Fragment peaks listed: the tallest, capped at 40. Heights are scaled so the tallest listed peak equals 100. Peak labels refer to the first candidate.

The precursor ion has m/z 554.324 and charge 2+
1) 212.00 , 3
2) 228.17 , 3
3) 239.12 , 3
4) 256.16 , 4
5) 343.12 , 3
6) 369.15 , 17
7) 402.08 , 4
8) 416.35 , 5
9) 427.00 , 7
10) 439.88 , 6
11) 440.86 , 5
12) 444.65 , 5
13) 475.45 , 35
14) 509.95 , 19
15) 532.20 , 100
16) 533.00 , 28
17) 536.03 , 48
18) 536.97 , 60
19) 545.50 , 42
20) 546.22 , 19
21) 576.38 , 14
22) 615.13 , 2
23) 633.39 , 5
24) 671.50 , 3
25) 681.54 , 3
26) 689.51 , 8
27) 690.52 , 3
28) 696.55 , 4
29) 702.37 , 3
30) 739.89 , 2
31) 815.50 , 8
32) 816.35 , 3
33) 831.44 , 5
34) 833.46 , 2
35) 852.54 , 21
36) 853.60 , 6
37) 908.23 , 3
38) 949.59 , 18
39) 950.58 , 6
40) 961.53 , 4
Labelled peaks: 576.38 = y5 | 689.51 = y6 +L | 852.54 = y7 +Y | 427.00 = y7^2 | 949.59 = y8 +P | 256.16 = b2 +[Carbamidomethyl]-TP | 532.20 = b4 +YL | 633.39 = b5 +T | 833.46 = b7 +SL | 961.53 = b8 +K | 671.50 = y6-H2O | 239.12 = b2-NH3 | 702.37 = b6-H2O | 815.50 = b7-H2O | 228.17 = a2 | 475.45 = y4 or y8^2 | 545.50 = parent-H2O^2 | 546.22 = parent-NH3^2 | 690.52 = y6 isotope | 816.35 = b7-H2O isotope | 853.60 = y7 isotope | 950.58 = y8 isotope
Likeliest peptide: [Carbamidomethyl]-TPYLTSLKK
Probability correct: 0.90
Modified residues: carbamidomethylation on the N-terminus; Calculated mass: 1106.6336 Da; Intensity explained: 59%; Protein match: SWI/SNF chromatin-remodeling complex subunit SWI1 (SWI1, P09547); Residues: 882-890; Protein's organism: Saccharomyces cerevisiae; Order not shown by the fragments: S6-L7

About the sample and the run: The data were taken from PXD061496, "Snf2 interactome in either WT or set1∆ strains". The sample derives from Saccharomyces cerevisiae. Conditions of this sample: material: Snf2-GFP affinity purification; extract: GFP nanobody pull-down, in-gel trypsin digest. Digestion of the proteins employed trypsin. Acquisition was done on Orbitrap Fusion. Fragment masses are of low resolution, good to about 0.5 m/z.